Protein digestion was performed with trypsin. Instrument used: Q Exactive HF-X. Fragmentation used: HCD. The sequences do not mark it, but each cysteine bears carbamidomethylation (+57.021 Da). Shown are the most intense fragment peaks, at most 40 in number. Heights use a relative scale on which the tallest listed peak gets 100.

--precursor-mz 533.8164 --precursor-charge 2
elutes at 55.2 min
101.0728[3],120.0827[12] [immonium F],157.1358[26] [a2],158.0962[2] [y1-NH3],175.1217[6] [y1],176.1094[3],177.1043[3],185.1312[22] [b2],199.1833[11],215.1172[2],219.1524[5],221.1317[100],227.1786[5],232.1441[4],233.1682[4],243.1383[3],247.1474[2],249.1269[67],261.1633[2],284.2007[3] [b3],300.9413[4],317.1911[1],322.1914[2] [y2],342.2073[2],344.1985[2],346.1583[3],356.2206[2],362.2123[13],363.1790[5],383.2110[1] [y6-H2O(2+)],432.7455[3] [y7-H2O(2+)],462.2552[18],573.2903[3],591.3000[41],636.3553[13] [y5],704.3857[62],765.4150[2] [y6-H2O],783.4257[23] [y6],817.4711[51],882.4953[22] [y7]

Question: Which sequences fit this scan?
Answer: AIVFTNVFR 0.99

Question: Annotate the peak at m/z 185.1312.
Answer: m/z 185.1312 = b2; the first 2 residues (AI), charge 1+.

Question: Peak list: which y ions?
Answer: y1, y2, y5, y6 and y7.